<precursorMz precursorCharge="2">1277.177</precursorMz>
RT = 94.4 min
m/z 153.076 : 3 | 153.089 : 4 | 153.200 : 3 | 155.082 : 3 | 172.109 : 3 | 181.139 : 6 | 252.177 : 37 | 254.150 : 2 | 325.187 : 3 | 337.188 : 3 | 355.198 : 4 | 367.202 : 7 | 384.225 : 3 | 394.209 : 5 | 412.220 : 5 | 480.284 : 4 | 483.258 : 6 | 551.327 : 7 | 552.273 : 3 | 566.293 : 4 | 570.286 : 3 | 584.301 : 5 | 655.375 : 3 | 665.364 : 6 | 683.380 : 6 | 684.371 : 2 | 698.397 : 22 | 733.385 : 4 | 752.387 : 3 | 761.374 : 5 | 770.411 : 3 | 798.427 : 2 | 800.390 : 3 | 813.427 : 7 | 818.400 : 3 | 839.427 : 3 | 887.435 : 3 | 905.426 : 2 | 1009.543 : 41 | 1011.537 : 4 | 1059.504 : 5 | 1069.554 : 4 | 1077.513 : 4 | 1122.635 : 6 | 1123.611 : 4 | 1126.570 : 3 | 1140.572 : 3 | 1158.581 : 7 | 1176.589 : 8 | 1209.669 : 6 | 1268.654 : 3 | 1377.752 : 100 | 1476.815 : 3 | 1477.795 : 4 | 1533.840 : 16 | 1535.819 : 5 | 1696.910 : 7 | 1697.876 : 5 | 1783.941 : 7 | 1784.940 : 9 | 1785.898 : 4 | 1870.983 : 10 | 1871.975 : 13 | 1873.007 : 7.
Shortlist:
  VTASGPGLSSYGVPASLPVDFAIDAR[Label:13C(6)] [99%]
Mods: a heavy SILAC label on R26
Elemental formula: C108[13C]6H179N29O37
Calculated monoisotopic mass: 2552.3218 Da
Cleavages seen: 18 of 25
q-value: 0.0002
Labelled peaks: 1377.752 y13+, 1009.543 y9+, 252.177 y2+, 698.397 y6+, 1533.840 y15+, 1871.975 y18+ isotope, 1870.983 y18+, 1784.940 y17+ isotope, 1176.589 b13+, 1158.581 b13-H2O+, 551.327 y5+, 1696.910 y16+, 813.427 y7+, 1783.941 y17+, 367.202 y3+, 683.380 b8+, 1209.669 y11+, 1122.635 y10+, 181.139 y1+, 665.364 b8-H2O+, 1059.504 b12-H2O+, 480.284 y4+, 1077.513 b12+, 355.198 int PGLS, 1069.554 y21++, 752.387 b9-H2O+, 570.286 b7+, 552.273 b7-H2O+, 325.187 int GPGL, 770.411 b9+, 839.427 b10-H2O+, 1476.815 y14+, 155.082 int GP, 1268.654 parent-NH3++, 254.150 b3-H2O+

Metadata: Species: Homo sapiens. The sample: strain: SNU-16; material: cells; health: stomach cancer; fraction: fraction 6. Digestion was done with trypsin. The mass spectrometer used was Q Exactive, with HCD as the fragmentation method.